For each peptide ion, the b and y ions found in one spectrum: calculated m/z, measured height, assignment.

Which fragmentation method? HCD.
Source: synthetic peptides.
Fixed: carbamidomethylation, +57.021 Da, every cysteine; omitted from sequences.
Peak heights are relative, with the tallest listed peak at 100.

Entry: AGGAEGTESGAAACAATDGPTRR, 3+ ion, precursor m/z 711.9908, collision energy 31
129.066 5 b2
175.119 4 y1
186.087 22 b3
257.124 14 b4
293.675 12 y5++
386.167 8 b5
443.188 2 b6
586.342 24 y5
588.283 3 y11++
623.802 5 y12++
659.320 5 y13++
687.831 17 y14++
731.347 35 y15++
795.868 32 y16++
846.392 26 y17++
874.903 100 y18++
939.424 49 y19++
1003.453 3 y21++

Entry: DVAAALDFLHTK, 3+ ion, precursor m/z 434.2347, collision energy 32
147.113 14 y1
193.113 3 y3++
215.103 72 b2
248.160 29 y2
286.140 15 b3
323.190 6 y5++
357.177 6 b4
385.219 57 y3
437.245 11 y7++
472.764 14 y8++
498.303 23 y4
508.282 5 y9++
645.372 46 y5
760.399 100 y6
873.483 42 y7
944.520 39 y8
1015.557 3 y9

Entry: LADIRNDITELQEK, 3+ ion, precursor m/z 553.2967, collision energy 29
147.113 8 y1
185.128 27 b2
276.155 6 y2
300.155 6 b3
374.198 6 y6++
399.709 17 b7++
404.214 5 y3
430.740 1 y7++
456.251 3 b8++
506.775 2 b9++
517.298 15 y4
545.275 3 y9++
571.296 3 b10++
623.325 6 y10++
646.341 13 y5
679.867 42 y11++
737.381 100 y12++
747.388 41 y6
772.899 79 y13++
798.410 26 b7
860.472 4 y7
911.495 5 b8